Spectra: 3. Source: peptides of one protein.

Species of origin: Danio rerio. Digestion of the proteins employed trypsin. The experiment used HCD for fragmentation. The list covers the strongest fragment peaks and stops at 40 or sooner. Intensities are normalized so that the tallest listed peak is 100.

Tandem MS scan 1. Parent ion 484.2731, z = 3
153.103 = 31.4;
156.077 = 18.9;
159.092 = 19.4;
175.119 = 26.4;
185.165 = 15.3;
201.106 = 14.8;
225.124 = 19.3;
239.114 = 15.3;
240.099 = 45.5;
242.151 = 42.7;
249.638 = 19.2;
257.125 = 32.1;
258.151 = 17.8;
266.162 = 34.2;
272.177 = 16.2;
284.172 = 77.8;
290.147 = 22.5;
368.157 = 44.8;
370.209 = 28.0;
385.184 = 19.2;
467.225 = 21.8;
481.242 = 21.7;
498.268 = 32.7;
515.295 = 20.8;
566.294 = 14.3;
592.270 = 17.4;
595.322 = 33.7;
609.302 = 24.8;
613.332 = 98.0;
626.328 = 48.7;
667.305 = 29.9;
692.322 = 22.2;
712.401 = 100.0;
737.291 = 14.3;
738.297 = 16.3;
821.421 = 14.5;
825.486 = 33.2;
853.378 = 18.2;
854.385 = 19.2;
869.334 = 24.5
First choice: LQQQQLVESLHK - near certain, 99%
Peak assignments:
m/z 225.124: b2-NH3
m/z 242.151: b2
m/z 257.125: internal QQ
m/z 266.162: y2-H2O
m/z 284.172: y2
m/z 370.209: b3
m/z 385.184: internal QQQ
m/z 467.225: internal ESLH
m/z 481.242: b4-NH3
m/z 498.268: b4
m/z 595.322: y5-H2O
m/z 609.302: b5-NH3
m/z 613.332: y5
m/z 626.328: b5
m/z 712.401: y6
m/z 825.486: y7

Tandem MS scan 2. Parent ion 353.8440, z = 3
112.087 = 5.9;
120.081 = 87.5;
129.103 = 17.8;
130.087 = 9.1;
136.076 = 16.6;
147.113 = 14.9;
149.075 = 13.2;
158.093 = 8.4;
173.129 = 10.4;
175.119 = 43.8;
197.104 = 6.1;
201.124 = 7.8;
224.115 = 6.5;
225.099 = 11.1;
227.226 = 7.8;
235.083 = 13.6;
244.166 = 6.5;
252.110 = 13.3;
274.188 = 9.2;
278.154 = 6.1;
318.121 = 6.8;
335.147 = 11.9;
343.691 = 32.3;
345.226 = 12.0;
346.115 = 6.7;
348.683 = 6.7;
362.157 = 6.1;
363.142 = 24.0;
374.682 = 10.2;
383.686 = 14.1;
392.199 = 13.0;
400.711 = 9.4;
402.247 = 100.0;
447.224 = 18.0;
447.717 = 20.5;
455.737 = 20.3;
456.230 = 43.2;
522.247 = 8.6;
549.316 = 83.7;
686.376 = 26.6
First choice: MQNHFGAVR - near certain, 99%
Peak assignments:
m/z 112.087: Imm-R-NH3
m/z 120.081: Imm-F
m/z 158.093: y1-NH3
m/z 175.119: y1
m/z 224.115: internal NH-CO
m/z 252.110: internal NH
m/z 274.188: y2
m/z 343.691: y6++
m/z 345.226: y3
m/z 392.199: y7-NH3++
m/z 400.711: y7++
m/z 402.247: y4
m/z 456.230: y8-NH3++
m/z 549.316: y5
m/z 686.376: y6

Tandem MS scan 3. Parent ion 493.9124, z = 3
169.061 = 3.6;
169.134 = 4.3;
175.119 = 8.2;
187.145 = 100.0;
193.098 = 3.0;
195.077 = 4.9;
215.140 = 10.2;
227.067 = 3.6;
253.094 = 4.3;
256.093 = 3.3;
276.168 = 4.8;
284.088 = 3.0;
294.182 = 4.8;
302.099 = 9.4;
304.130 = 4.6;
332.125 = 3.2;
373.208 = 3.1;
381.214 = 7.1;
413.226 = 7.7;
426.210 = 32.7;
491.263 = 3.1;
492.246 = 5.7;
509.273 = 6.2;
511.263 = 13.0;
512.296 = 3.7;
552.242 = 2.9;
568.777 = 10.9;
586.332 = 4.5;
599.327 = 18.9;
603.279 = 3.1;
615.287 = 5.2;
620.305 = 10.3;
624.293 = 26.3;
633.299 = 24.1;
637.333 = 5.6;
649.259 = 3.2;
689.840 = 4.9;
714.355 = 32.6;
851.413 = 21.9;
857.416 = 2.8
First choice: TIEDGLHDSVHTR - near certain, 99%
Peak assignments:
m/z 175.119: y1
m/z 187.145: a2
m/z 215.140: b2
m/z 253.094: internal HD
m/z 276.168: y2
m/z 284.088: internal EDG-H2O
m/z 302.099: internal EDG
m/z 413.226: y3
m/z 426.210: y7++
m/z 511.263: y9++
m/z 512.296: y4
m/z 568.777: y10++
m/z 599.327: y5
m/z 624.293: y11-H2O++
m/z 633.299: y11++
m/z 689.840: y12++
m/z 714.355: y6
m/z 851.413: y7

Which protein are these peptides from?
54 kDa nucleoporin (nup54, A0A8M9PCH0).

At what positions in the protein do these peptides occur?
LQQQQLVESLHK (288-299), MQNHFGAVR (524-532), TIEDGLHDSVHTR (574-586).

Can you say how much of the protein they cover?
They cover 6% of the protein, 34 of its 591 residues.